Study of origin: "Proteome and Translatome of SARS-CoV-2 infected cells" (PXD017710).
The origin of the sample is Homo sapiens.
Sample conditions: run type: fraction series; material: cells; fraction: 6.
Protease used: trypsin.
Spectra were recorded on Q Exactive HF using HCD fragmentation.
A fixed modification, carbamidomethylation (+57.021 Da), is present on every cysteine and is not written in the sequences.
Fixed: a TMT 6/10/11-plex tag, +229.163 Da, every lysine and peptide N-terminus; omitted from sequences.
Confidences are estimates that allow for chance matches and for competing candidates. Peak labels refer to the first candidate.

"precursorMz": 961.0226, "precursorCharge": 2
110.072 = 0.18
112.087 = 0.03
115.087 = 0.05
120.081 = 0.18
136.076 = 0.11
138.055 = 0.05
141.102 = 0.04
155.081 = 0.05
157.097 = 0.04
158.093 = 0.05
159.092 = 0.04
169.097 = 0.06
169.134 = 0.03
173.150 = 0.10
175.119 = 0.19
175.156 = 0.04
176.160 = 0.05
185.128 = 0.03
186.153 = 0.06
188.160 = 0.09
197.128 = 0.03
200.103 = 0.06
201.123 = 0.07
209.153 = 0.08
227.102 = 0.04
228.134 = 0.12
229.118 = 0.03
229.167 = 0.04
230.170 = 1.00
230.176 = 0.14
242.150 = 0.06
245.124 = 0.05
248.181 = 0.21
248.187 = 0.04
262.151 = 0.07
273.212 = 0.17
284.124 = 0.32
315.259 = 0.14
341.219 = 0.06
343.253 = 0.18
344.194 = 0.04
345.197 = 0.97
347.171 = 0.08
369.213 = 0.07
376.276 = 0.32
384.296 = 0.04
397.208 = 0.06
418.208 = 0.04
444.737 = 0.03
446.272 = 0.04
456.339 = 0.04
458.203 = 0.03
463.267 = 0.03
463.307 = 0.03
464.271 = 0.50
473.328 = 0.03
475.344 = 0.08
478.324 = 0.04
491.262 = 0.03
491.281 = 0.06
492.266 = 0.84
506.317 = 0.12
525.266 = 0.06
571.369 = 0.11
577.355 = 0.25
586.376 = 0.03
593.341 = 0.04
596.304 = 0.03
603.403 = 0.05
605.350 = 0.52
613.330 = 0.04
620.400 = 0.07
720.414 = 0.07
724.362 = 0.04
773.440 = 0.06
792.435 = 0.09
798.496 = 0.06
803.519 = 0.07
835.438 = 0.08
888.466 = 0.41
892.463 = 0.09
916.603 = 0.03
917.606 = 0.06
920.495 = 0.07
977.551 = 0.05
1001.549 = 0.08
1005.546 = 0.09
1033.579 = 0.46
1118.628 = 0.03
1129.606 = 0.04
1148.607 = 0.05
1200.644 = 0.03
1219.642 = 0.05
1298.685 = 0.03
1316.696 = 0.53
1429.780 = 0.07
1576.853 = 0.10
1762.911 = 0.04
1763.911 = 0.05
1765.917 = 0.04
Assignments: 175.119: y1, 262.151: y2, 446.272: y4, 593.341: y5, 792.435: y7, 920.495: y8, 1033.579: y9, 1148.607: y10, 1219.642: y11, 1316.696: y12, 1429.780: y13, 1576.853: y14, 345.197: b1, 492.266: b2, 605.350: b3, 773.440: b5, 888.466: b6, 1001.549: b7, 1129.606: b8, 1200.644: b9, 158.093: y1-NH3, 245.124: y2-NH3, 1298.685: y12-H2O, 464.271: a2, 577.355: a3, 141.102: internal PA-CO, 169.097: internal PA, 185.128: internal AI, 200.103: internal QA, 201.123: internal IS, 229.118: internal DI, 242.150: internal IQ, 284.124: internal PAD, 347.171: internal AQF, 397.208: internal LPAD, 418.208: internal AQFA, 525.266: internal PADIQ, 596.304: internal PADIQA, 112.087: imm. R-NH3, 120.081: imm. F, 230.170: tag ion
What it could be:
  DFLPADIQAQFAISR (prob. 0.99)
Monoisotopic mass: 1920.0308 Da
Error: -0.1 ppm
Matched intensity: 65%
Cleavages seen: 13 of 14
Source protein: Sorting nexin-8 (SNX8, Q9Y5X2)
Position in protein: 208-222
Precursor neutral mass: 1920.031 Da